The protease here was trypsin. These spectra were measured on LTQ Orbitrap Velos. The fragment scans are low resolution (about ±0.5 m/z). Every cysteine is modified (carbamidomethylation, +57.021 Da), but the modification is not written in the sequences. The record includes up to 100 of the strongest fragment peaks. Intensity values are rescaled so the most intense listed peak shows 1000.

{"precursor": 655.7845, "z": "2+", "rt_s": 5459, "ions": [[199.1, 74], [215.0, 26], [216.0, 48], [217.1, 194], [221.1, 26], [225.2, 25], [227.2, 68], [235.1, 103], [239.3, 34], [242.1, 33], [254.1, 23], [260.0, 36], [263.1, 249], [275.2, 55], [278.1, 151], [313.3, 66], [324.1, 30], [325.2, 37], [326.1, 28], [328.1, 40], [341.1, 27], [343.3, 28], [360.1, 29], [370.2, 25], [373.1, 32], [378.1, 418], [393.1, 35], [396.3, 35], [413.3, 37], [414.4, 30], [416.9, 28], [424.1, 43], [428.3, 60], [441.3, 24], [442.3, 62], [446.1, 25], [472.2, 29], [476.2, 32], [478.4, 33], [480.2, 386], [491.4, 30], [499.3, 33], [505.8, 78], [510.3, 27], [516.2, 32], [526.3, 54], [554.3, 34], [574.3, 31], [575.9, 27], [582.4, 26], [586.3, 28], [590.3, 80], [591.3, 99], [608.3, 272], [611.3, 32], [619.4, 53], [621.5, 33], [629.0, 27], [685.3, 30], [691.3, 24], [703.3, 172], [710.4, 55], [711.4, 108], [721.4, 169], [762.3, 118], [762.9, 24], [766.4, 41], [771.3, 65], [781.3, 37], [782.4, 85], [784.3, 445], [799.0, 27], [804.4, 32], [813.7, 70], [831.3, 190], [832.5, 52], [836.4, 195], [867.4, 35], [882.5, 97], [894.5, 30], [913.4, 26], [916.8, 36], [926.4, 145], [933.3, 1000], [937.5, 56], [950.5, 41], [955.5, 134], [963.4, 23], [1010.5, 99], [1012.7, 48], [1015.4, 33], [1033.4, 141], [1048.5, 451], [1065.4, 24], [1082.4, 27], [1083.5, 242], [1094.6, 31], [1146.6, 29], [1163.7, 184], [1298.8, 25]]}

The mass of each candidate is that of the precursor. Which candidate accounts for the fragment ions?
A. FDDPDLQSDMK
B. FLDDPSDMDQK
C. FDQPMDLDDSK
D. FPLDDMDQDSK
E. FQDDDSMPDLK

The answer is A.

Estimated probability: 99%
Fragment annotation: [(235.1, "a2+"), (263.1, "b2+"), (278.1, "y2+"), (360.1, "b3-H2O+"), (378.1, "b3+"), (393.1, "y3+"), (480.2, "y4+"), (590.3, "b5+ or y5-H2O+"), (591.3, "y5-NH3+"), (608.3, "y5+"), (685.3, "b6-H2O+"), (703.3, "b6+"), (721.4, "y6+"), (831.3, "b7+"), (836.4, "y7+"), (933.3, "y8+"), (1015.4, "b9-H2O+"), (1033.4, "b9+"), (1048.5, "y9+")]